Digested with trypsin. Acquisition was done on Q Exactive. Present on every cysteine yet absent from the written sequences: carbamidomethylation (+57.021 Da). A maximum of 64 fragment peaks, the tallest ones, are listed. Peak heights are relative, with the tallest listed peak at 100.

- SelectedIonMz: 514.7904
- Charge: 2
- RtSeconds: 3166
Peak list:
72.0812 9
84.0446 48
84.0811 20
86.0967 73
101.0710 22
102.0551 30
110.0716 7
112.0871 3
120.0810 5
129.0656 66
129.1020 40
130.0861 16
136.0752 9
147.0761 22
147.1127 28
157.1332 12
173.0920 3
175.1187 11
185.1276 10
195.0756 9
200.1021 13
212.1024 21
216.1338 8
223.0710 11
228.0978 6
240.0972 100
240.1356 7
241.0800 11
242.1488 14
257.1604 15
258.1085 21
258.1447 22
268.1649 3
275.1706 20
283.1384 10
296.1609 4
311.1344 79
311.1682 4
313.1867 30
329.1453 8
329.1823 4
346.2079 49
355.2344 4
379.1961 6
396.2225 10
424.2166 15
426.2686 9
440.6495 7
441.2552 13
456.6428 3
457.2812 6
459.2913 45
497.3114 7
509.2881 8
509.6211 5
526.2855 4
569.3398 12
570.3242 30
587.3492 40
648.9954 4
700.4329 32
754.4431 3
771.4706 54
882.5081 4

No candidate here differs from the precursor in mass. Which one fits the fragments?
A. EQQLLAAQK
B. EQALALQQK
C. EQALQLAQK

EQALQLAQK, labeled C. b and y ions with a match: 5 for A, 7 for B and 9 for C.

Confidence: firm
Marked peaks: 147.1127 = y1; 275.1706 = y2; 346.2079 = y3; 459.2913 = y4; 587.3492 = y5; 700.4329 = y6; 771.4706 = y7; 258.1085 = b2; 329.1453 = b3; 129.1020 = y1-H2O; 130.0861 = y1-NH3; 257.1604 = y2-H2O; 258.1447 = y2-NH3; 329.1823 = y3-NH3; 570.3242 = y5-NH3; 754.4431 = y7-NH3; 882.5081 = y8-NH3; 240.0972 = b2-H2O; 241.0800 = b2-NH3; 311.1344 = b3-H2O; 424.2166 = b4-H2O; 102.0551 = a1; 157.1332 = int(AL-CO); 185.1276 = int(AL); 200.1021 = int(QA); 242.1488 = int(LQ); 313.1867 = int(QAL); 355.2344 = int(LQL); 426.2686 = int(ALQL); 84.0446 = E-H2O immonium; 84.0811 = K-NH3 immonium; 86.0967 = L/I immonium; 101.0710 = Q immonium